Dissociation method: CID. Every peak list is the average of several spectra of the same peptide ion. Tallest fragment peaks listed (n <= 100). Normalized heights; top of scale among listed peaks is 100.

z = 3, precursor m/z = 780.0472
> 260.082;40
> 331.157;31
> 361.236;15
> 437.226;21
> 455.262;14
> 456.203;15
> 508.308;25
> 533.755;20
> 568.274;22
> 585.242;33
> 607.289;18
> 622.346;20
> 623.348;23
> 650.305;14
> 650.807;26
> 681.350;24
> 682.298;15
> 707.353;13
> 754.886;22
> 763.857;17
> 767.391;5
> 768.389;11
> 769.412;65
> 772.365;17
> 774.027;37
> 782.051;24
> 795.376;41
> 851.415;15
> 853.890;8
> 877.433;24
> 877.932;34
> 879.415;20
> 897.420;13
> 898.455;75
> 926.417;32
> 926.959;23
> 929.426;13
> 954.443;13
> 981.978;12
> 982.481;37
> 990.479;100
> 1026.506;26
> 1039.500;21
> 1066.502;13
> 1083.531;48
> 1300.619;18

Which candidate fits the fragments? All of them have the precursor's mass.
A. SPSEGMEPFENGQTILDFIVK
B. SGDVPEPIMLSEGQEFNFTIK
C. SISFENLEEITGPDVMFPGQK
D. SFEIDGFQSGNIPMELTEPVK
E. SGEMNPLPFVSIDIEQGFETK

(B)

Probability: 99%
Peaks accounted for:
- b3, 260.082
- y3, 361.236
- int(PIML), 455.262
- b5, 456.203
- y4, 508.308
- y9-NH3++, 533.755
- int(PEPIM), 568.274
- b6, 585.242
- y5, 622.346
- y11++, 650.305
- int(PEPIML), 681.350
- b7, 682.298
- y13-NH3++, 763.857
- a8, 767.391
- y6, 769.412
- y13++, 772.365
- p-H2O+++, 774.027
- b8, 795.376
- y15++, 877.433
- y15++ iso1, 877.932
- y7, 898.455
- b9, 926.417
- y17++, 990.479
- y8, 1026.506
- b10, 1039.500
- y9-NH3, 1066.502
- y9, 1083.531